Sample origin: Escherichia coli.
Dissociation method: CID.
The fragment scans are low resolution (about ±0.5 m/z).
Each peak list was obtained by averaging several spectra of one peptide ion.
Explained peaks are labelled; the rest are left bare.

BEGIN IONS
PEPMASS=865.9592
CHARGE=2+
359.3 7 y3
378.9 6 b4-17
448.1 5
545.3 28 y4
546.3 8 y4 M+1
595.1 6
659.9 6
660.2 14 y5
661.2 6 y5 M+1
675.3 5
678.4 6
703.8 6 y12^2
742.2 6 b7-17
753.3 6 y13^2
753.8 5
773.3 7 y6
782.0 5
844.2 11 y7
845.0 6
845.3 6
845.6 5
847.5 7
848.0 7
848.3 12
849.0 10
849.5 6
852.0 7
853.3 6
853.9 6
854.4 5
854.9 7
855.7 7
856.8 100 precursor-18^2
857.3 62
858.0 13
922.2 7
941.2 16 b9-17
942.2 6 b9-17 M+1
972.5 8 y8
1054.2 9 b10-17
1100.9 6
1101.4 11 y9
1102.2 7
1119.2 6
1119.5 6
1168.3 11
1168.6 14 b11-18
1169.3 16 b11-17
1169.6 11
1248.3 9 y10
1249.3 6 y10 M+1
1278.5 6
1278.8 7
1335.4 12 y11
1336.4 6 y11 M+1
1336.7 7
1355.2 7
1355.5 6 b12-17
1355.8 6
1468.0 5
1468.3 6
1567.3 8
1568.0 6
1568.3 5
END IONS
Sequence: QPVASFEQALDWLVK
Conf.: very strong, 99%
Next best: -
Modified residues: none; Elemental formula: C81H123N19O23; Cleavages seen: 11 of 14; Source protein: DNA gyrase subunit B (gyrB, P0AES6); Taxon: Escherichia coli; Order not fixed by the main ion series: Q1-P2, L13-K15